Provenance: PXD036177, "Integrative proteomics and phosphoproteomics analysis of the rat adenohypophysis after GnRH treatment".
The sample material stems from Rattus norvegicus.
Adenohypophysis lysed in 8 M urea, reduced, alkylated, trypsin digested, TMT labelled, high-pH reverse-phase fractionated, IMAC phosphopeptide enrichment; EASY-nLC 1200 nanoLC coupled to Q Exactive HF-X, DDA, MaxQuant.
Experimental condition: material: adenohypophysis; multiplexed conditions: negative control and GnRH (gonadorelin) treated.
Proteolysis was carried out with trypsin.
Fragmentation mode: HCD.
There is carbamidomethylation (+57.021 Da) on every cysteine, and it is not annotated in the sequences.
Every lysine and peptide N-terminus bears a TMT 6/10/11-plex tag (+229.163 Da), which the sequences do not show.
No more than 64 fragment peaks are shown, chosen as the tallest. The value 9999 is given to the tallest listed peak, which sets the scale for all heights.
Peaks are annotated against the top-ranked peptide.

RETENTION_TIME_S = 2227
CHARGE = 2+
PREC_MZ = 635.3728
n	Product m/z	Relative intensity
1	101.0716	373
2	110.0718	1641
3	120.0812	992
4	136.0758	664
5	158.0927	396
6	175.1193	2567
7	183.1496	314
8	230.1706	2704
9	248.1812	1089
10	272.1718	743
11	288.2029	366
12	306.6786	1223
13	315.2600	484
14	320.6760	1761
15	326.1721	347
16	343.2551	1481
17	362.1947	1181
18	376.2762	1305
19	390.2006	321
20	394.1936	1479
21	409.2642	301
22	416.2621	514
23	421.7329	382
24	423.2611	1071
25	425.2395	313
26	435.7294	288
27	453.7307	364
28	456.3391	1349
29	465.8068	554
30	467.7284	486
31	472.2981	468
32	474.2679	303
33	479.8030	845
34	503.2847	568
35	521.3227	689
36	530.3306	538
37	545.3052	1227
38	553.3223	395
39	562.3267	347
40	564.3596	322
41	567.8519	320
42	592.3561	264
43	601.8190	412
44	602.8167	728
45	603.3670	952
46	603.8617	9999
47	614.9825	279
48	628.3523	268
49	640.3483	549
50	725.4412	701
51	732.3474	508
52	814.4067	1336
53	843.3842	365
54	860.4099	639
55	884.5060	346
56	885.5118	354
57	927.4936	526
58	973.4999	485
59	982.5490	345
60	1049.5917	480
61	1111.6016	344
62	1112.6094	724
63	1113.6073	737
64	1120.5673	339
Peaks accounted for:
ion	m/z
y1-NH3	158.0927
y1	175.1193
whole tag	230.1706
y2	288.2029
a1	315.2600
b1	343.2551
y4	416.2621
b2	456.3391
y5	545.3052
b5	725.4412
y8	814.4067
y9	927.4936
b8	982.5490
Proposed sequence: LLPGDEGALR
Confidence: very high, 99%
Other candidates: none in contention
PTMs: only the fixed ones
Theoretical neutral mass: 1268.7291 Da
Share of listed intensity explained: 26%
Bonds covered: 6 of 9
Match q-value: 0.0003
Organism: Rattus norvegicus
Measured neutral mass: 1268.731 Da
Residues whose order the peaks leave open: P3-D5, G7-A8
Another precursor seems to contribute: CLHM(ox)FLQEEAIDR, charge 3, m/z 636.32; its peaks: y4 474.2679, b2 503.2847, b3 640.3483, y7 860.4099, y8 973.4999, y9 1120.5673